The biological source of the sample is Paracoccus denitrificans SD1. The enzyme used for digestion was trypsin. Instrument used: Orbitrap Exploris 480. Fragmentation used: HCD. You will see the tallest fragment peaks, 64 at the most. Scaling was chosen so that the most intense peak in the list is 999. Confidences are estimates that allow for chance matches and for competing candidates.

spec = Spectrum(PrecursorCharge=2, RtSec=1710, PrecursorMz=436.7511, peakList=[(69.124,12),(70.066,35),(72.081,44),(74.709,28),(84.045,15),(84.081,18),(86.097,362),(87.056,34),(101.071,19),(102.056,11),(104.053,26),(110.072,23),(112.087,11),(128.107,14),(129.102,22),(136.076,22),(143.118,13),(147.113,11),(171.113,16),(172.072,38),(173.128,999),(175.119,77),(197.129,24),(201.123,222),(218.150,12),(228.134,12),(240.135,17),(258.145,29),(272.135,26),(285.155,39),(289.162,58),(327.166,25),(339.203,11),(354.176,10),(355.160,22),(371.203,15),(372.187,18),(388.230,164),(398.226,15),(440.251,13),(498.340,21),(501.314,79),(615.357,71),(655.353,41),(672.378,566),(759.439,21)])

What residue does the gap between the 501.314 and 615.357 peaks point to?
Gap: 114.043 | Match: asparagine (N) | Residue mass: 114.043

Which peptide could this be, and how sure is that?
SLGNIVNR
Confidence in the match: confident

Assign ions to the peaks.
72.081 (Imm-V), 86.097 (Imm-L/I), 87.056 (Imm-N), 112.087 (Imm-R-17), 143.118 (int. LG-28), 171.113 (int. LG), 172.072 (int. GN), 173.128 (a2), 175.119 (y1), 201.123 (b2), 228.134 (int. NI), 240.135 (b3-18), 258.145 (b3), 272.135 (y2-17), 285.155 (int. LGN), 289.162 (y2), 354.176 (b4-18), 355.160 (b4-17), 371.203 (y3-17), 372.187 (b4), 388.230 (y3), 501.314 (y4), 615.357 (y5), 655.353 (y6-17), 672.378 (y6)

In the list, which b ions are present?
b2, b3 and b4.